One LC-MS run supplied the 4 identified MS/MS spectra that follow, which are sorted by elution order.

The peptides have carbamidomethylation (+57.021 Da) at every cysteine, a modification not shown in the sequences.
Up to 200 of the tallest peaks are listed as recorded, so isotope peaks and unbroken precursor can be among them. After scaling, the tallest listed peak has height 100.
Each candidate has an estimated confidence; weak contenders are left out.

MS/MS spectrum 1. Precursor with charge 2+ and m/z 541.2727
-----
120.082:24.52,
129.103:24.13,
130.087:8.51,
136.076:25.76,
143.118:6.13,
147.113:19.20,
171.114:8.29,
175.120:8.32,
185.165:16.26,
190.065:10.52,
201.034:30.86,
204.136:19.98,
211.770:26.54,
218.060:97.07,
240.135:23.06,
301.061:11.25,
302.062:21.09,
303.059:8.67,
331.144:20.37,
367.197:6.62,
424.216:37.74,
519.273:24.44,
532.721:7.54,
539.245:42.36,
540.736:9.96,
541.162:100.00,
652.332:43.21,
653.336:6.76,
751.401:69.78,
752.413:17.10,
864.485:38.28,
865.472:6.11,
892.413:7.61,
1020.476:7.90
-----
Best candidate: GCIVIDGYGK
Match probability: 0.99
Close rivals: none
Molecular formula: C47H76N12O15S | Monoisotopic mass: 1080.5274 Da | Matched intensity: 56% | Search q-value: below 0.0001
Peak annotations: y1-18 (129.103); y1-17 (130.087); imm. Y (136.076); y1 (147.113); a2 (190.065); y2 (204.136); b2 (218.060); b3 (331.144); y3 (367.197); y4 (424.216); y5 (539.245); y6 (652.332); y6 M+1 (653.336); y7 (751.401); y8 (864.485)

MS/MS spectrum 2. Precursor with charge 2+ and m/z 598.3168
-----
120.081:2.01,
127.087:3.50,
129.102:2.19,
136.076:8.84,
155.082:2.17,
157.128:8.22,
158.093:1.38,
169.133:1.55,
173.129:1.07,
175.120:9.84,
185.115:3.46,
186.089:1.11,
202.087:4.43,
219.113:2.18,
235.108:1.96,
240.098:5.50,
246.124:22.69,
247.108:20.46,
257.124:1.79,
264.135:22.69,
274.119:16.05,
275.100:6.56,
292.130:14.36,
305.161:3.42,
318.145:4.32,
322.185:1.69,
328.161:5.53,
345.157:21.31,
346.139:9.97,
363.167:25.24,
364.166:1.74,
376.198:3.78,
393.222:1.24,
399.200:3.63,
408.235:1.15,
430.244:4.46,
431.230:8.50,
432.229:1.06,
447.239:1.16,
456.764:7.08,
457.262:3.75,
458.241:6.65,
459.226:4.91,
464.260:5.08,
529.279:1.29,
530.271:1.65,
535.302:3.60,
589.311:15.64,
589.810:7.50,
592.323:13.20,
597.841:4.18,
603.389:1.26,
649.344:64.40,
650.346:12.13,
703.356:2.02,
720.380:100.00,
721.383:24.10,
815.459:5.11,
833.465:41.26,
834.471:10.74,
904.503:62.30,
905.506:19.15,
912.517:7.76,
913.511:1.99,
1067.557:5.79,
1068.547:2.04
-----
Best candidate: QYAIAGGAAAFR
Match probability: 0.99
Close rivals: none
Molecular formula: C54H82N16O15 | Monoisotopic mass: 1194.6146 Da | Matched intensity: 80% | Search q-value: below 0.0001
Peak annotations: imm. F (120.081); imm. Y (136.076); y1-17 (158.093); y1 (175.120); internal-AGG (186.089); internal-AF (219.113); internal-YA (235.108); internal-AGGA (257.124); a2 (264.135); b2-18 (274.119); b2-17 (275.100); b2 (292.130); y2-17 (305.161); y2 (322.185); b3-18 (345.157); b3-17 (346.139); b3 (363.167); y3-17 (376.198); y3 (393.222); y4-17 (447.239); b4-18 (458.241); b4-17 (459.226); y4 (464.260); b5-18 (529.279); y5 (535.302); p-18^2+ (589.311); p-18^2+ M+1 (589.810); y6 (592.323); y7 (649.344); y7 M+1 (650.346); y8-17 (703.356); y8 (720.380); y8 M+1 (721.383); y9 (833.465); y9 M+1 (834.471); y10 (904.503); y10 M+1 (905.506); y11 (1067.557)

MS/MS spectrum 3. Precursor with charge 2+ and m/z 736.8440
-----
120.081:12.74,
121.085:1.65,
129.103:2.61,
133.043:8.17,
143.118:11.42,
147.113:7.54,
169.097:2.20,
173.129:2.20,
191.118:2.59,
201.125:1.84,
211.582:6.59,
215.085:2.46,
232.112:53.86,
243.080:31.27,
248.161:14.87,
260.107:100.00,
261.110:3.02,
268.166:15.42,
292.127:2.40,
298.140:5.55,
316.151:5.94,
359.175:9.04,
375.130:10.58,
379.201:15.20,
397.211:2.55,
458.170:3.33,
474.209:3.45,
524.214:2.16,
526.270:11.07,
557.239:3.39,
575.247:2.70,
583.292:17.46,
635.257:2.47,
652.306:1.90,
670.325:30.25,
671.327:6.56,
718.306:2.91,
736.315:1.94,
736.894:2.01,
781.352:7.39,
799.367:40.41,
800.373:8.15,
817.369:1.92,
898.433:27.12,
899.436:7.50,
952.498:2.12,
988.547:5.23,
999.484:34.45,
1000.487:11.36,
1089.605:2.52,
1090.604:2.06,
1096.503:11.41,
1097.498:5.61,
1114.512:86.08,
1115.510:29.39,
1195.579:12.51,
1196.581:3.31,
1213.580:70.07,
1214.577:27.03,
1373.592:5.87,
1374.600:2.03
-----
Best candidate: VCVDTVESGFMTK
Match probability: 0.99
Close rivals: none
Molecular formula: C62H101N15O22S2 | Monoisotopic mass: 1471.6687 Da | Matched intensity: 85% | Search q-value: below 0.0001
Peak annotations: imm. F (120.081); imm. F M+1 (121.085); y1-18 (129.103); imm. C(cam) (133.043); y1 (147.113); internal-TV-28 (173.129); internal-TV (201.125); a2 (232.112); y2 (248.161); b2 (260.107); b2 M+1 (261.110); internal-SGF (292.127); internal-VDT-18 (298.140); internal-VDT (316.151); b3 (359.175); y3 (379.201); y4 (526.270); b5-18 (557.239); b5 (575.247); y5 (583.292); y6 (670.325); y6 M+1 (671.327); y7-18 (781.352); y7 (799.367); y7 M+1 (800.373); y8 (898.433); y8 M+1 (899.436); y9 (999.484); y9 M+1 (1000.487); y10-18 (1096.503); y10-18 M+1 (1097.498); y10 (1114.512); y10 M+1 (1115.510); y11-18 (1195.579); y11-18 M+1 (1196.581); y11 (1213.580); y11 M+1 (1214.577)

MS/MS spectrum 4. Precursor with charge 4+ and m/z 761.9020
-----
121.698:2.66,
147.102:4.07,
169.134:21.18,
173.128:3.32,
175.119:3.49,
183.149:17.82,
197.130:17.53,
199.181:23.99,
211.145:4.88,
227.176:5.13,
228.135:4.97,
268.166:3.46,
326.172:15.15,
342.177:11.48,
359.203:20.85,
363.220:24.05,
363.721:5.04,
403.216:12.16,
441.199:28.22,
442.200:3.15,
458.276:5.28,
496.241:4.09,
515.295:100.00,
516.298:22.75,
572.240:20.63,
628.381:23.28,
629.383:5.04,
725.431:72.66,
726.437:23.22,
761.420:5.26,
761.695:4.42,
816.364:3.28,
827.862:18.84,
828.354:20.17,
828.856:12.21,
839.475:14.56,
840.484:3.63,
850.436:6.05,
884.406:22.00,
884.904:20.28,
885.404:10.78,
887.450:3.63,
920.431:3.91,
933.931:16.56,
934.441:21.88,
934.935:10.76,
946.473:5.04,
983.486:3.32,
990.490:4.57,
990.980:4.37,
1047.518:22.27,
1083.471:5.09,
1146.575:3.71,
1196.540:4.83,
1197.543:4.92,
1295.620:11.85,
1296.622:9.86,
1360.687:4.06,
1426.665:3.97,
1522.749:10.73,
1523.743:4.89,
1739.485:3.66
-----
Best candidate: ILPVEDMPFLEDGTHADIVLNPLGVPSR
Match probability: 0.90
Close rivals: none
Molecular formula: C137H218N34O42S | Monoisotopic mass: 3043.5689 Da | Matched intensity: 62% | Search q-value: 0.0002
Peak annotations: internal-PV-28 (169.134); y1 (175.119); internal-LP-28 (183.149); internal-PV (197.130); a2 (199.181); internal-LP (211.145); b2 (227.176); internal-LN (228.135); internal-PLG (268.166); internal-PVE (326.172); y3-17 (342.177); y3 (359.203); y7^2+ (363.220); y7^2+ M+1 (363.721); internal-PVED (441.199); internal-PVED M+1 (442.200); y4 (458.276); y5 (515.295); y5 M+1 (516.298); internal-PVEDM (572.240); y6 (628.381); y6 M+1 (629.383); y7 (725.431); y7 M+1 (726.437); y8 (839.475); y8 M+1 (840.484)

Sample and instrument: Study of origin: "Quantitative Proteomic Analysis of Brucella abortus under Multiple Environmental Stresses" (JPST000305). Derived from Brucella abortus. Sample details: strain: 104-M; material: cells. Digestion was done with trypsin. Analysis was carried out on Q Exactive.